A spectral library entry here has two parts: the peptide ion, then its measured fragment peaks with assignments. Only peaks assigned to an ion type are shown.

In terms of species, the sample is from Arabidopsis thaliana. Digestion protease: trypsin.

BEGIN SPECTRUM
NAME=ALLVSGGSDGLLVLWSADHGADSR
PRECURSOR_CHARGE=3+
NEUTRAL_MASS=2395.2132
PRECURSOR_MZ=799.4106
n  Product m/z  Intensity  ion
1  185.128  100  b2
2  298.212  87  b3
3  1214.553  84  y11
4  1000.477  73  y20++
5  1101.468  71  y10
6  642.297  60  y6
7  262.151  59  y2
8  915.393  51  y9
9  1313.620  42  y12
10  157.133  40  a2
11  185.164  33  internal-LV-CO
12  175.118  32  y1
13  1050.008  29  y21++
14  956.962  24  y19++
15  1426.703  24  y13
16  505.238  20  y5
17  828.366  18  y8
18  213.160  14  internal-LV
19  757.323  14  y7
20  928.453  12  y18++
21  187.107  11  internal-VS
22  713.857  10  y13++
23  159.091  10  imm. W
24  991.478  9  y20-H2O++
25  369.287  8  a4
26  284.197  8  internal-GLL
27  1106.555  8  y22++
28  227.175  8  internal-LL
29  607.783  8  y11++
30  1196.556  7  y11-H2O
31  159.076  7  internal-SA
32  397.277  7  b4
33  657.324  7  y12++
34  199.180  6  internal-LL-CO
END SPECTRUM
Confidence: very strong

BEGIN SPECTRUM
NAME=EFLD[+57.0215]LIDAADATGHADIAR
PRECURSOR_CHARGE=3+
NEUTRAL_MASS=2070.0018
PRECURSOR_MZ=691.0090
n  Product m/z  Intensity  ion
1  698.844  100  y14++
2  642.303  97  y13++
3  286.139  97  internal-LD[+57.0215]
4  249.123  93  a2
5  841.415  67  y16++
6  840.430  58  y8
7  1283.594  58  y13
8  1026.496  55  y10
9  911.467  52  y9
10  258.144  51  internal-LD[+57.0215]-CO
11  277.118  50  b2
12  739.384  49  y7
13  755.384  46  y15++
14  544.241  44  b4-H2O
15  584.788  42  y12++
16  1097.529  39  y11
17  399.224  33  internal-LD[+57.0215]L
18  359.240  32  y3
19  545.306  31  y5
20  1168.562  25  y12
21  682.365  25  y6
22  549.271  25  y11++
23  372.192  25  b3-H2O
24  175.118  23  y1
25  897.953  23  y17++
26  187.071  19  internal-DA
27  675.344  19  b5
28  633.297  18  y13-H2O++
29  259.107  17  b2-H2O
30  300.154  16  internal-IDA
31  229.118  15  internal-ID
32  456.236  14  y9++
33  562.255  14  b4
34  1396.676  13  y14
35  199.180  11  internal-LI-CO
36  227.175  11  internal-LI
37  513.750  10  y10++
38  201.123  10  internal-ID-CO
39  474.265  10  y4
40  373.137  9  internal-DAAD
41  246.156  9  y2
42  390.204  9  b3
43  158.091  9  y1-NH3
44  1509.752  9  y15
45  889.452  7  y17-NH3++
46  159.077  6  internal-TG
47  342.200  6  internal-LID
END SPECTRUM
Confidence: strong